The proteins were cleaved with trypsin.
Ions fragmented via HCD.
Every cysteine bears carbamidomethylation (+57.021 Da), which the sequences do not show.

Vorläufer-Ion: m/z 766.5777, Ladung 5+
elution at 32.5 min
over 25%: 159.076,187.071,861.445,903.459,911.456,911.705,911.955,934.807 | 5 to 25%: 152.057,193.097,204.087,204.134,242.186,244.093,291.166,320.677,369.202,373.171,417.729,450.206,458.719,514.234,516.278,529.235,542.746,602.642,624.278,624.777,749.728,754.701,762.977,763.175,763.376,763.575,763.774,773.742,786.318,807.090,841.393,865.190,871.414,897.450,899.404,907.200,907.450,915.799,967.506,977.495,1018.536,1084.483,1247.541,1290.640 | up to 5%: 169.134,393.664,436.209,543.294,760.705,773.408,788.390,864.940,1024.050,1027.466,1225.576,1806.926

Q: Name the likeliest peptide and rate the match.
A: DAGERPCLQGYYTAAELKPVLDRPPQDSNAPGASGK
Confidence in the match: near certain

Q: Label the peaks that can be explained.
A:
y2 +GK 204.134
y3 +S 291.166
y6 +PGA 516.278
y9 +SNA 788.390
y13 1225.576
y18²⁺ 903.459
y18³⁺ 602.642
y19²⁺ +K 967.506
y20²⁺ +L 1024.050
y22³⁺ +AE 749.728
y23³⁺ +A 773.408
y24³⁺ +T 807.090
y25³⁺ +Y 861.445
y26³⁺ +Y 915.799
y27³⁺ +G 934.807
y28³⁺ +Q 977.495
b2 +DA 187.071
b3 +G 244.093
b5 +ER 529.235
b7 +PC 786.318
b7²⁺ 393.664
b8 +L 899.404
b8²⁺ 450.206
b9 +Q 1027.466
b9²⁺ 514.234
b10 +G 1084.483
b10²⁺ 542.746
b11 +Y 1247.541
b11²⁺ 624.278
a2 159.076
a8 871.414
precursor-H2O⁵⁺ 762.977
precursor-NH3⁵⁺ 763.175
int LK 242.186
int TAAE 373.171
b11²⁺ 13C 624.777
precursor-NH3⁵⁺ 13C 763.376
precursor-NH3⁵⁺ 13C2 763.575
precursor-NH3⁵⁺ 13C3 763.774
y23³⁺ 13C 773.742

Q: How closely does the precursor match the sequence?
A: Calc. m/z 766.5780, error -0.4 ppm.

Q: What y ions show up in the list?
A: y2, y3, y6, y9, y13, y18, y19, y20, y22, y23, y24, y25, y26, y27 and y28.